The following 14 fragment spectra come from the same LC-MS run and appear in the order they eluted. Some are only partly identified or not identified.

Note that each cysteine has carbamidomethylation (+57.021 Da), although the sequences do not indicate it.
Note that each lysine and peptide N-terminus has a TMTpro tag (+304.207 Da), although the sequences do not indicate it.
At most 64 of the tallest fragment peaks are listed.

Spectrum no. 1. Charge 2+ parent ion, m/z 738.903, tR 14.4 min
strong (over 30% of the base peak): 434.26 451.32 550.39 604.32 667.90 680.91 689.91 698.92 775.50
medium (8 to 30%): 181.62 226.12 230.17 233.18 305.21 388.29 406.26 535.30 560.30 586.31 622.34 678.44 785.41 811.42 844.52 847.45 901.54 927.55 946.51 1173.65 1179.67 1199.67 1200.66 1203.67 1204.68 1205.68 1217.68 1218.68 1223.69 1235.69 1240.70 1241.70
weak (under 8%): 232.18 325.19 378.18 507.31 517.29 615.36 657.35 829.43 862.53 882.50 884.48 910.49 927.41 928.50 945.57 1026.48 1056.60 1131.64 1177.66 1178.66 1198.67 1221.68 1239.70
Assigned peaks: y1+ (451.32) | y2+ (550.39) | y3+ (678.44) | y4+ (775.50) | b1+ (434.26) | b2+ (535.30) | b5+ (927.41) | b6+ (1026.48) | y5-H3PO4+ (844.52) | y6-H3PO4+ (945.57) | b2-H2O+ (517.29) | b3-H3PO4+ (604.32) | b5-H3PO4+ (829.43) | b6-H3PO4+ (928.50) | a1+ (406.26) | a2+ (507.31) | precursor-H3PO4++ (689.91) | internal PQ (226.12) | internal PQV (325.19) | whole tag (305.21)
Proposed peptide: ETS[Phospho]PQVK - 0.98
Bonds covered: 6 of 6
Order not fixed by the main ion series: none

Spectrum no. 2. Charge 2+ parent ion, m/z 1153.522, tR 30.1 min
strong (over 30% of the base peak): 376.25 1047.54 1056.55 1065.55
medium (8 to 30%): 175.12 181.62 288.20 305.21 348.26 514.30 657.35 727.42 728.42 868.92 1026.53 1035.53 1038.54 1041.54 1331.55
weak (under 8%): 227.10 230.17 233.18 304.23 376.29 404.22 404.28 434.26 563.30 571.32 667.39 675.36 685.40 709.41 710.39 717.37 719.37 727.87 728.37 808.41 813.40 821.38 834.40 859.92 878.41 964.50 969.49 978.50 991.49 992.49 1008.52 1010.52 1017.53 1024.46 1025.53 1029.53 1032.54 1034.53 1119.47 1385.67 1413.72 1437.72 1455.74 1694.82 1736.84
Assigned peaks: y1+ (175.12) | y2+ (288.20) | y4+ (514.30) | y6+ (727.42) | y9+ (1026.53) | b1+ (376.25) | b4+ (675.36) | y6-H2O+ (709.41) | y6-NH3+ (710.39) | y9-H2O+ (1008.52) | b4-H2O+ (657.35) | b7-H2O+ (1024.46) | a1+ (348.26) | whole tag (305.21)
Proposed peptide: APSDS[Phospho]SLGT[Phospho]PSDGRPELR - 0.65; else APSDSS[Phospho]LGT[Phospho]PSDGRPELR - 0.05; else APS[Phospho]DSSLGT[Phospho]PSDGRPELR - 0.05; else APSDS[Phospho]SLGTPS[Phospho]DGRPELR - 0.05

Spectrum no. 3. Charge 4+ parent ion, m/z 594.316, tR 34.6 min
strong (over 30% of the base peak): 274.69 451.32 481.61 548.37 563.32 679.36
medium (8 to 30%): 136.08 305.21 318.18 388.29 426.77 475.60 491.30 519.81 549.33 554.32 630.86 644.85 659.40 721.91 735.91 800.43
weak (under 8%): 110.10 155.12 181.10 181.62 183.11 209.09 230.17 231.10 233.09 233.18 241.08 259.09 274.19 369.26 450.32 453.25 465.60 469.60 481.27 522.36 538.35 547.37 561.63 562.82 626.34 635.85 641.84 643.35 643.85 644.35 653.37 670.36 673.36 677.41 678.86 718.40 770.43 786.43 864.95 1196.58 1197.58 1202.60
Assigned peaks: y1+ (451.32) | y2+ (548.37) | y2++ (274.69) | y3+ (677.41) | b1++ (369.26) | b2++ (426.77) | b3++ (491.30) | b4++ (519.81) | b5++ (563.32) | b6++ (644.85) | y3-H2O+ (659.40) | b5-H2O++ (554.32) | b6-H2O++ (635.85) | b7-H3PO4++ (679.36) | b8-H3PO4++ (735.91) | b9-H3PO4++ (800.43) | b10-H3PO4++ (864.95) | internal EE-CO (231.10) | internal EE-H2O (241.08) | internal EE (259.09) | Y immonium (136.08) | whole tag (305.21)
Proposed peptide: KDEGSYS[Phospho]LEEPK - 0.70; else KDEGS[Phospho]YSLEEPK - 0.25

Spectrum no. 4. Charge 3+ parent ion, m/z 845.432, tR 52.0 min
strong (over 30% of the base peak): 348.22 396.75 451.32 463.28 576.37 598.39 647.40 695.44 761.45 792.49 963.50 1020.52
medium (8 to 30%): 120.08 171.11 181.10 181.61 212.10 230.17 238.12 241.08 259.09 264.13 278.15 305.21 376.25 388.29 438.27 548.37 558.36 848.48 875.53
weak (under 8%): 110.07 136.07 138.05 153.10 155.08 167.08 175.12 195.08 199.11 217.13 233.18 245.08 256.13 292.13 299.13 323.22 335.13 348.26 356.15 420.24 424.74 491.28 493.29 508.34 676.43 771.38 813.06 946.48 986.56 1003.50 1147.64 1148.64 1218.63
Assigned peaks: y1+ (451.32) | y2+ (598.39) | y3+ (695.44) | y3++ (348.22) | y4+ (792.49) | y4++ (396.75) | b1+ (376.25) | b2+ (463.28) | b3+ (576.37) | b4+ (647.40) | b5+ (761.45) | b6+ (848.48) | b7+ (963.50) | b8+ (1020.52) | b10+ (1218.63) | y5-H3PO4+ (875.53) | y5-H3PO4++ (438.27) | y8-H3PO4+ (1147.64) | b3-H2O+ (558.36) | b7-NH3+ (946.48) | b8-NH3+ (1003.50) | a1+ (348.26) | a3+ (548.37) | internal GP (155.08) | internal PT-CO (171.11) | internal PT-H2O (181.10) | internal PT (199.11) | internal GPT-H2O (238.12) | internal GPT (256.13) | F immonium (120.08) | whole tag (305.21) | y8-H3PO4+ M+1 (1148.64)
Proposed peptide: ASIANSDGPTAGSQT[Phospho]PPFK - 0.95
Bonds covered: 13 of 18
Order not fixed by the main ion series: P9-T10, A11-T15

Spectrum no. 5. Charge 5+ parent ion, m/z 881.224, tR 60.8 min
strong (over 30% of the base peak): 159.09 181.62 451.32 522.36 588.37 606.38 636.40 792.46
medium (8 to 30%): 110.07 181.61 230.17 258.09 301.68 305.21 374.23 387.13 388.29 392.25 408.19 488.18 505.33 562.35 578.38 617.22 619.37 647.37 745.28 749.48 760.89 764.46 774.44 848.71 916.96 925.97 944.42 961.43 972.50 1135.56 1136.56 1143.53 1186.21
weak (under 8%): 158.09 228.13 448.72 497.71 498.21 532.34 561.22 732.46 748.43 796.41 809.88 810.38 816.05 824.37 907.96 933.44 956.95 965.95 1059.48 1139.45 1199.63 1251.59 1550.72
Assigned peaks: y1+ (451.32) | y2+ (522.36) | y3+ (636.40) | y4+ (749.48) | b1+ (392.25) | b2+ (505.33) | b3+ (606.38) | b4+ (792.46) | b12++ (809.88) | y3-NH3+ (619.37) | y4-NH3+ (732.46) | b3-H2O+ (588.37) | b4-H2O+ (774.44) | b9-H3PO4+ (1199.63) | b12-H3PO4++ (760.89) | b13-H3PO4++ (796.41) | b16-H3PO4++ (925.97) | b16-H2O++ (965.95) | a3+ (578.38) | a4+ (764.46) | internal IN (228.13) | internal PC (258.09) | internal PCE (387.13) | internal PCET (488.18) | internal PCETE (617.22) | internal PCETEQ (745.28) | H immonium (110.07) | W immonium (159.09) | whole tag (305.21) | b12++ M+1 (810.38)
Proposed peptide: SLTWPPSGS[Phospho]PSHAGTTPPENGLSEHPCETEQINAK - 0.65; else SLTWPPS[Phospho]GSPSHAGTTPPENGLSEHPCETEQINAK - 0.20; else SLTWPPSGSPS[Phospho]HAGTTPPENGLSEHPCETEQINAK - 0.05

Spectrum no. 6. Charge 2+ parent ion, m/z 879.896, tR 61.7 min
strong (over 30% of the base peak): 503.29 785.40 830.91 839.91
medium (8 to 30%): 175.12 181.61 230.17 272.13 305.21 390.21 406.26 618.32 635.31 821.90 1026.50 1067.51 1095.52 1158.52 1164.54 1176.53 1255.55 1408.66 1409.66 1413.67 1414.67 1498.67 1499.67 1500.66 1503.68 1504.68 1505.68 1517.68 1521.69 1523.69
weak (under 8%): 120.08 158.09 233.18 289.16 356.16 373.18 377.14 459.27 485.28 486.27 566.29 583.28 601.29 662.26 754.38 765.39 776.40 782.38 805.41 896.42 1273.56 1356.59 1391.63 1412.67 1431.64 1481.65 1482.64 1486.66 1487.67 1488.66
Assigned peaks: y1+ (175.12) | y2+ (289.16) | y3+ (390.21) | y4+ (503.29) | y5+ (618.32) | y6+ (765.39) | y9+ (1026.50) | b1+ (406.26) | b2+ (566.29) | y1-NH3+ (158.09) | y2-NH3+ (272.13) | y3-NH3+ (373.18) | y4-H2O+ (485.28) | y4-NH3+ (486.27) | y5-NH3+ (601.29) | y10-H3PO4+ (1095.52) | y11-H3PO4+ (1255.55) | b3-H3PO4+ (635.31) | b4-H3PO4+ (782.38) | b6-H3PO4+ (896.42) | b8-H3PO4+ (1158.52) | precursor-H3PO4++ (830.91) | internal GGFD (377.14) | F immonium (120.08) | whole tag (305.21)
Proposed peptide: TCS[Phospho]FGGFDLTNR - 0.99
Bonds covered: 9 of 11
Order not fixed by the main ion series: F4-G6

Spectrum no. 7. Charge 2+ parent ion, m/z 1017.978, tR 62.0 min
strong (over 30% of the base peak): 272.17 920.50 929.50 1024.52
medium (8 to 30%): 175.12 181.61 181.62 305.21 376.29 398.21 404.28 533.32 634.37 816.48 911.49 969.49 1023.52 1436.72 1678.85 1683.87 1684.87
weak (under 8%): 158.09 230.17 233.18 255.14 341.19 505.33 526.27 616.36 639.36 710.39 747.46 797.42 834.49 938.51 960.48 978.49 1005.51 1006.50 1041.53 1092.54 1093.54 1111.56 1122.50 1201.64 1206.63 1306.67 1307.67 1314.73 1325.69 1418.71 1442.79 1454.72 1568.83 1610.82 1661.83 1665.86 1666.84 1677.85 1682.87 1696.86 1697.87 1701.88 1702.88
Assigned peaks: y1+ (175.12) | y2+ (272.17) | b1+ (404.28) | b2+ (533.32) | b3+ (634.37) | b4+ (747.46) | y1-NH3+ (158.09) | y2-NH3+ (255.14) | y3-H3PO4+ (341.19) | y4-H3PO4+ (398.21) | y5-H3PO4+ (526.27) | y6-H3PO4+ (639.36) | y7-H3PO4+ (710.39) | y8-H3PO4+ (797.42) | y10-H3PO4+ (1023.52) | b3-H2O+ (616.36) | b5-H3PO4+ (816.48) | a1+ (376.29) | a2+ (505.33) | whole tag (305.21)
Proposed peptide: VETLS[Phospho]PESALQGS[Phospho]PR - 0.99
Bonds covered: 6 of 14
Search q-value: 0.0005
Order not fixed by the main ion series: S5-S13

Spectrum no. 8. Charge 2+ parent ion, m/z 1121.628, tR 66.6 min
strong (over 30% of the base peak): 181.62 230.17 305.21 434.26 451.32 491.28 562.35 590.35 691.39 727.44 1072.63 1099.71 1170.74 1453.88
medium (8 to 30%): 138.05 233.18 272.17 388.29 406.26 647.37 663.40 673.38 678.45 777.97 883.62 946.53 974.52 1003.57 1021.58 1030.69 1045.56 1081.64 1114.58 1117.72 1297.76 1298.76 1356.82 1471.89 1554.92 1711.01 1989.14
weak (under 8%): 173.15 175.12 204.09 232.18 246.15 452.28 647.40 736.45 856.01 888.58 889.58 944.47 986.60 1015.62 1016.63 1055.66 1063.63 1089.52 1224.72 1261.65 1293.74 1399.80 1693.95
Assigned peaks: y1+ (451.32) | y2+ (883.62) | y3+ (1030.69) | b1+ (434.26) | b2+ (491.28) | b3+ (590.35) | b4+ (691.39) | b6+ (974.52) | b7+ (1045.56) | y4-H3PO4+ (1099.71) | y5-H3PO4+ (1170.74) | y6-H3PO4+ (1356.82) | y7-H3PO4+ (1453.88) | y7-H3PO4++ (727.44) | y8-H3PO4+ (1554.92) | y8-H3PO4++ (777.97) | y10-H3PO4+ (1711.01) | y10-H3PO4++ (856.01) | b4-H2O+ (673.38) | b8-H3PO4+ (1114.58) | b9-H3PO4+ (1261.65) | b10-H3PO4+ (1693.95) | a1+ (406.26) | a3+ (562.35) | a4+ (663.40) | a6+ (946.53) | precursor-H3PO4++ (1072.63) | whole tag (305.21)
Proposed peptide: EGVTPWAS[Phospho]FKK - 0.99
Bonds covered: 9 of 10
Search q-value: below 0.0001
Order not fixed by the main ion series: P5-W6

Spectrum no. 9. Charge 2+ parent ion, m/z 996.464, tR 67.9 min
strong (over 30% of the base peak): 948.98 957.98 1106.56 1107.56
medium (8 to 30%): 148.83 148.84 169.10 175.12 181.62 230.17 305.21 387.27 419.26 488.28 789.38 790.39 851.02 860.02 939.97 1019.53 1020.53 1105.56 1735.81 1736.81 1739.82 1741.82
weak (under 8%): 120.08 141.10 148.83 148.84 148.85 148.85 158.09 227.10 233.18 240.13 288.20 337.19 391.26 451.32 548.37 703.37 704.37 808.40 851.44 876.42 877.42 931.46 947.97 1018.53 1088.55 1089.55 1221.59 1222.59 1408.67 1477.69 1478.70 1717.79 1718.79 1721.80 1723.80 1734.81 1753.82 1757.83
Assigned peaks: y1+ (175.12) | y2+ (288.20) | y3+ (387.27) | y6+ (703.37) | y9+ (1018.53) | y10+ (1105.56) | b1+ (419.26) | y1-NH3+ (158.09) | b2-H3PO4+ (488.28) | b4-H3PO4+ (789.38) | b5-H3PO4+ (876.42) | a1+ (391.26) | F immonium (120.08) | whole tag (305.21) | b5-H3PO4+ M+1 (877.42)
Proposed peptide: NS[Phospho]WDSPAFSNDVIR - 0.99
Bonds covered: 7 of 13
Order not fixed by the main ion series: S2-D4, P6-F8, S9-D11

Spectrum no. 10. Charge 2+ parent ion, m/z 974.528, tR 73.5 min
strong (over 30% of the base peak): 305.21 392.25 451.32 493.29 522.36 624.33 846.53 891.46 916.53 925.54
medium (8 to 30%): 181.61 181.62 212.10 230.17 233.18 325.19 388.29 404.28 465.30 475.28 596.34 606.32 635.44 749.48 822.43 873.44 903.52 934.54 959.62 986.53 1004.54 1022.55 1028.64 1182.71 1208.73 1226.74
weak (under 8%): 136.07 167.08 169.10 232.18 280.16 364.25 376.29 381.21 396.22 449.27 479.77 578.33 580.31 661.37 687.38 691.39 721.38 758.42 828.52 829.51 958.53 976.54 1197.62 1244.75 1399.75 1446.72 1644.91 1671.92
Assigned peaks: y1+ (451.32) | y2+ (522.36) | y3+ (635.44) | y4+ (749.48) | y5+ (846.53) | y6+ (959.62) | b1+ (392.25) | b2+ (493.29) | b3+ (624.33) | b4+ (721.38) | b5+ (822.43) | y5-NH3+ (829.51) | y7-H3PO4+ (1028.64) | y9-H3PO4+ (1226.74) | b2-H2O+ (475.28) | b3-H2O+ (606.32) | b6-H3PO4+ (891.46) | b7-H3PO4+ (1004.54) | b11-H3PO4+ (1399.75) | a1+ (364.25) | a2+ (465.30) | a3+ (596.34) | precursor-H3PO4++ (925.54) | internal PN (212.10) | internal LPN (325.19) | internal PNLA (396.22) | whole tag (305.21)
Proposed peptide: STMPTS[Phospho]LPNLAK - 0.99
Bonds covered: 11 of 11
Order not fixed by the main ion series: none

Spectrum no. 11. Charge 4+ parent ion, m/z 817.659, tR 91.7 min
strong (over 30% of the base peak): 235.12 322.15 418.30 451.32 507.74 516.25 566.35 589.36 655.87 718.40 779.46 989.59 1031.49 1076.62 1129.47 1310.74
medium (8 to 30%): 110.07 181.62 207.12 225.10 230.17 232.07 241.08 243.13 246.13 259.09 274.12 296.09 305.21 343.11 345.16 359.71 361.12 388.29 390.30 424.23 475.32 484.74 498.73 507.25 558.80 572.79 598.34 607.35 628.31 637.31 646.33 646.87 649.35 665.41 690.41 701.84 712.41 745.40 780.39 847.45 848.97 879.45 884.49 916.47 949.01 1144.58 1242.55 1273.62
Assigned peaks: y1+ (451.32) | y2+ (566.35) | y3+ (665.41) | y4+ (779.46) | y6+ (989.59) | y7+ (1076.62) | y8++ (607.35) | y9+ (1310.74) | y9++ (655.87) | y10++ (712.41) | y12++ (848.97) | y13++ (884.49) | y14++ (949.01) | b1+ (418.30) | b2+ (475.32) | b3+ (589.36) | b4+ (718.40) | b5+ (847.45) | b7+ (1129.47) | b8+ (1242.55) | y8-H2O++ (598.34) | y9-H2O++ (646.87) | b6-H3PO4+ (916.47) | b7-H3PO4+ (1031.49) | b8-H3PO4+ (1144.58) | b9-H3PO4+ (1273.62) | a1+ (390.30) | a4+ (690.41) | internal PH-CO (207.12) | internal HS (225.10) | internal AC (232.07) | internal PH (235.12) | internal EE-H2O (241.08) | internal LE (243.13) | internal CI-CO (246.13) | internal EE (259.09) | internal CI (274.12) | internal PHS (322.15) | internal EAC-H2O (343.11) | internal ACI (345.16) | internal EAC (361.12) | internal PHSPIN (646.33) | H immonium (110.07) | whole tag (305.21)
Proposed peptide: IGNEES[Phospho]DLEEACILPHSPINVDK - 0.99
Bonds covered: 19 of 22
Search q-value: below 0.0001
Order not fixed by the main ion series: S6-D7, C12-I13, P18-I19

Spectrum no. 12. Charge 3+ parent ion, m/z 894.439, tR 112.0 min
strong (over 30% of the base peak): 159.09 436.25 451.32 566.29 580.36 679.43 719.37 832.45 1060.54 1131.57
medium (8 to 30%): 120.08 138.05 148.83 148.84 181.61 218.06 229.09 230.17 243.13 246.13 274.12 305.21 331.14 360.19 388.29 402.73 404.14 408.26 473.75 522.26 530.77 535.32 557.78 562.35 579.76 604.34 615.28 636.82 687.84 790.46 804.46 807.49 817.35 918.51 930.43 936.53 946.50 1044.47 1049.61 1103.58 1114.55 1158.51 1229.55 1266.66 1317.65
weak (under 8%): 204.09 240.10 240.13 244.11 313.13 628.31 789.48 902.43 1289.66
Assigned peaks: y1+ (451.32) | y2+ (580.36) | y3+ (679.43) | y4+ (807.49) | y5+ (936.53) | y6+ (1049.61) | y8+ (1266.66) | b1+ (436.25) | b2+ (535.32) | b4+ (817.35) | b5+ (930.43) | b6+ (1044.47) | b7+ (1158.51) | b8+ (1229.55) | y2-H2O+ (562.35) | y4-H2O+ (789.48) | y4-NH3+ (790.46) | y5-H2O+ (918.51) | b3-H3PO4+ (604.34) | b4-H3PO4+ (719.37) | b5-H3PO4+ (832.45) | b6-H3PO4+ (946.50) | b7-H3PO4+ (1060.54) | b8-H3PO4+ (1131.57) | b9-H3PO4+ (1317.65) | a1+ (408.26) | a5+ (902.43) | internal GC (218.06) | internal NN (229.09) | internal LE (243.13) | internal WG (244.11) | internal CL-CO (246.13) | internal CL (274.12) | internal GCL (331.14) | internal WGC (404.14) | W immonium (159.09) | whole tag (305.21)
Proposed peptide: MVS[Phospho]DINNAWGCLEQVEK - 0.99
Bonds covered: 14 of 16
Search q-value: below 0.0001
Order not fixed by the main ion series: S3-D4, G10-C11

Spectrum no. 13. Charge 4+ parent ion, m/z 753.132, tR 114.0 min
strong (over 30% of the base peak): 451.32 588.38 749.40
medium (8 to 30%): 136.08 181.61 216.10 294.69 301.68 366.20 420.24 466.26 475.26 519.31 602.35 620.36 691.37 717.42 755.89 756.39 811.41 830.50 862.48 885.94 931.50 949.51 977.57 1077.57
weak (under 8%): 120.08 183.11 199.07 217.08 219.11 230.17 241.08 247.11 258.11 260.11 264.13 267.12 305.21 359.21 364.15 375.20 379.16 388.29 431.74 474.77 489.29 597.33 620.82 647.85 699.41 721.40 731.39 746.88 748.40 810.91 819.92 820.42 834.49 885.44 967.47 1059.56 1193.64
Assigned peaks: y1+ (451.32) | y2+ (588.38) | y2++ (294.69) | y3+ (717.42) | y3++ (359.21) | y4+ (830.50) | y5+ (977.57) | y5++ (489.29) | y7+ (1193.64) | y7++ (597.33) | y8++ (647.85) | y9++ (691.37) | y10++ (755.89) | y11++ (819.92) | y12++ (885.44) | b1+ (420.24) | b2+ (519.31) | b3+ (620.36) | b4+ (749.40) | b5+ (862.48) | b6+ (949.51) | b7+ (1077.57) | y3-H2O+ (699.41) | y10-H2O++ (746.88) | y11-H2O++ (810.91) | y11-NH3++ (811.41) | b3-H2O+ (602.35) | b4-H2O+ (731.39) | b6-H2O+ (931.50) | b7-H2O+ (1059.56) | a4+ (721.40) | a5+ (834.49) | internal ES-H2O (199.07) | internal SQ (216.10) | internal ES (217.08) | internal QE (258.11) | internal MQ (260.11) | internal SEF (364.15) | internal SQY (379.16) | F immonium (120.08) | Y immonium (136.08) | whole tag (305.21) | y10++ M+1 (756.39) | y11++ M+1 (820.42) | y12++ M+1 (885.94)
Proposed peptide: DVTELSQYMQESTSEFLEHK - 0.99
Bonds covered: 18 of 19
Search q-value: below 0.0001
Order not fixed by the main ion series: S14-E15

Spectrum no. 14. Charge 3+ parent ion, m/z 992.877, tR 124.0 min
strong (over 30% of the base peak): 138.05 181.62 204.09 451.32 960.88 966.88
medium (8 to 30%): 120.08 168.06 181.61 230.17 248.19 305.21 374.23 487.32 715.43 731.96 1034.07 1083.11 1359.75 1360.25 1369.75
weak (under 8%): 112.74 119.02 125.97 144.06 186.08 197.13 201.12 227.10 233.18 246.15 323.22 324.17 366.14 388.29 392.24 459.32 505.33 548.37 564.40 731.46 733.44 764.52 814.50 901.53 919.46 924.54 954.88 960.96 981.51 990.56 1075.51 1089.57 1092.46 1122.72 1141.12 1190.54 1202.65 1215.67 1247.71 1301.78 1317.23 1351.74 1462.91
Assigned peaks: y1+ (451.32) | y2+ (564.40) | y4+ (764.52) | y10++ (731.46) | b2-H3PO4+ (487.32) | b4-H3PO4+ (715.43) | b5-H3PO4+ (814.50) | b6-H3PO4+ (901.53) | b6-H2O+ (981.51) | b8-H3PO4+ (1089.57) | b14-H2O++ (919.46) | F immonium (120.08) | whole tag (305.21)
Proposed peptide: S[Phospho]ILDVSMGAQEPSRPLFSLIK - 0.45; else SILDVS[Phospho]MGAQEPSRPLFSLIK - 0.45

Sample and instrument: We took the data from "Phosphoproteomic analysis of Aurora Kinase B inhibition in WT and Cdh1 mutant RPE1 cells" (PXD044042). The sample was sourced from Homo sapiens. The study asks how inhibition of Aurora kinase B with barasertib changes protein phosphorylation in wild-type and Cdh1 mutant RPE1 cells. Conditions were multiplexed with TMT16 labelling, and phosphopeptides were enriched and analysed; both runs hold the pooled labelled mix. Digestion protease: trypsin. Measured on Orbitrap Eclipse (HCD).